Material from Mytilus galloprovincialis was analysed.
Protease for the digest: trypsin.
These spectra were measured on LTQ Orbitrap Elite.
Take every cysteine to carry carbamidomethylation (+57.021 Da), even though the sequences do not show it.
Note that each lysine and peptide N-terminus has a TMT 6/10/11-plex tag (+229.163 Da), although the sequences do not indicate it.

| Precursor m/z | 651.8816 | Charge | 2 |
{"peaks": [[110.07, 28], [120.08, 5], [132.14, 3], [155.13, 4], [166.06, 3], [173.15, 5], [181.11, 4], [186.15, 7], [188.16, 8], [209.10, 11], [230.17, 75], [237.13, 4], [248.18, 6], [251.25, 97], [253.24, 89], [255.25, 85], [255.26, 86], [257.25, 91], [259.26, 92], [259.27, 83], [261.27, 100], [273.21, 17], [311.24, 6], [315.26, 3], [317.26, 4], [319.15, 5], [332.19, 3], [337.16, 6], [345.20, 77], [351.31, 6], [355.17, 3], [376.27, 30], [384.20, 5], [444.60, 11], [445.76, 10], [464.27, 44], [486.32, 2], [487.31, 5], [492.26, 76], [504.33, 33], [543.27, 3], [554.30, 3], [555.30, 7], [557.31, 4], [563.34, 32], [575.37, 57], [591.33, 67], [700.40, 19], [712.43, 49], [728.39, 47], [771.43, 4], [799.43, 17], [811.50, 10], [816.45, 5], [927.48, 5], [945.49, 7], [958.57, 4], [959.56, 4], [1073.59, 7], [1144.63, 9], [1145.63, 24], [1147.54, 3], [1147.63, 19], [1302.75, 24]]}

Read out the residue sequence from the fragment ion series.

The neutral mass is 1301.749 Da for the 2+ precursor at m/z 651.8816.

With water plus a proton (19.018) as the starting point, the y ladder from the C-terminus reads:
y1 376.27: +357.25 = K(+229.16)
y2 504.33: +128.06 = Q
y3 575.37: +71.04 = A
y4 712.43: +137.06 = H
y5 811.50: +99.07 = V
y6 958.57: +147.07 = F
Remainder from the last y ion to MH+: 344.19 = D with the terminal +229.16

b ladder from the N-terminus, baseline proton = 1.007:
b1 345.20: +344.19 = D with the terminal +229.16
b2 492.26: +147.06 = F
b3 591.33: +99.07 = V
b4 728.39: +137.06 = H
b5 799.43: +71.04 = A
b6 927.48: +128.05 = Q
MH+ - H2O - last b ion: 357.27 = K(+229.16)

Peptide: DFVHAQK | calculated mass: 1301.750 Da.

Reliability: very high
Interpreted peaks: 376.27: y1+ | 504.33: y2+ | 575.37: y3+ | 712.43: y4+ | 811.50: y5+ | 958.57: y6+ | 345.20: b1+ | 492.26: b2+ | 591.33: b3+ | 728.39: b4+ | 799.43: b5+ | 927.48: b6+ | 486.32: y2-H2O+ | 487.31: y2-NH3+ | 464.27: a2+ | 563.34: a3+ | 700.40: a4+ | 771.43: a5+ | 1302.75: precursor+ | 337.16: internal-HAQ | 384.20: internal-FVH | 110.07: Imm-H | 120.08: Imm-F | 230.17: cleaved tag